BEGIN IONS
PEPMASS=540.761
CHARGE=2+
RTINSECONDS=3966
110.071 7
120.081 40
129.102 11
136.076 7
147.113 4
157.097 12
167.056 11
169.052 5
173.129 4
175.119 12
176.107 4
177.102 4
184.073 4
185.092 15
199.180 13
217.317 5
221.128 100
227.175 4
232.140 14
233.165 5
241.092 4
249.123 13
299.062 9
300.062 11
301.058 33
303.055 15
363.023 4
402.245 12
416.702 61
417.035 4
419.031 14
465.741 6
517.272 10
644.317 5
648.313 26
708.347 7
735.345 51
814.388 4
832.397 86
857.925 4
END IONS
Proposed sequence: TFPSMDNLR (confident, 99%)
Mods: none; Calculated monoisotopic mass: 1079.5070 Da; Organism: Phaffia rhodozyma; Neutral mass: 1079.507 Da; Residues the ladder does not order: T1-F2, N7-L8
Peak identities: {"120.081": "imm. F", "157.097": "int. PS-CO", "175.119": "y1", "185.092": "int. PS", "221.128": "a2", "249.123": "b2", "402.245": "y3", "416.702": "y7++", "517.272": "y4", "648.313": "y5", "735.345": "y6", "814.388": "y7-H2O", "832.397": "y7"}

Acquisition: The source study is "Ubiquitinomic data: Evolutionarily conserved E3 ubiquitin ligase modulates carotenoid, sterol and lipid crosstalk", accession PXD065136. Sample origin: Phaffia rhodozyma. Sample details: strain: CBS 6938; genotype: wild type; material: cells; time: 12 h culture; extract: K-ε-GG ubiquitin remnant peptide enrichment. The enzyme used for digestion was trypsin. Which instrument and fragmentation? Q Exactive HF-X and HCD.